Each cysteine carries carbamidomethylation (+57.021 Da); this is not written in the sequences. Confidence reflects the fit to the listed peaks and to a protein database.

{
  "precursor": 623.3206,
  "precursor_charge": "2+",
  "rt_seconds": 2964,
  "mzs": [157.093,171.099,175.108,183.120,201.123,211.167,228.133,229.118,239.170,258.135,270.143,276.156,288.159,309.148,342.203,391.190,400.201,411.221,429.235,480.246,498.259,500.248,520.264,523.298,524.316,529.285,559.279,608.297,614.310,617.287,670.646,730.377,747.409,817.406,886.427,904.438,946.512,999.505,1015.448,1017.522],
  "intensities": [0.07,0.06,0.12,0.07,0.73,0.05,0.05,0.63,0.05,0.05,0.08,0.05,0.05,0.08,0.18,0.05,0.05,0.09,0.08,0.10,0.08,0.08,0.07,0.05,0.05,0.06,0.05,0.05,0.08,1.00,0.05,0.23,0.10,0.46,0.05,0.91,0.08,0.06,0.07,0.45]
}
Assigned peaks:
ion	m/z
y3	391.190
y5	617.287
y5 2+	309.148
y6	730.377
y7	817.406
y8	904.438
y9	1017.522
b2	229.118
b3	342.203
b4	429.235
y7-H2O 2+	400.201
y8-H2O	886.427
y9-H2O	999.505
b4-H2O	411.221
b5-H2O	498.259
a2	201.123
parent-H2O 2+	614.310
Best candidate: DILSSLPESER - 0.99
Chemical formula: C52H88N14O21 | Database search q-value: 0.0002 | Species: Toxoplasma gondii | Order taken from the database: D1-I2, P7-E8, S9-R11

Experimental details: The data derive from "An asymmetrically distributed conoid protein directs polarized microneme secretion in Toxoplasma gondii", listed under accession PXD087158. Derived from Toxoplasma gondii ME49. Experimental condition: extract: streptavidin enrichment of biotinylated proteins, in-gel tryptic digest. The peptides result from digestion with trypsin.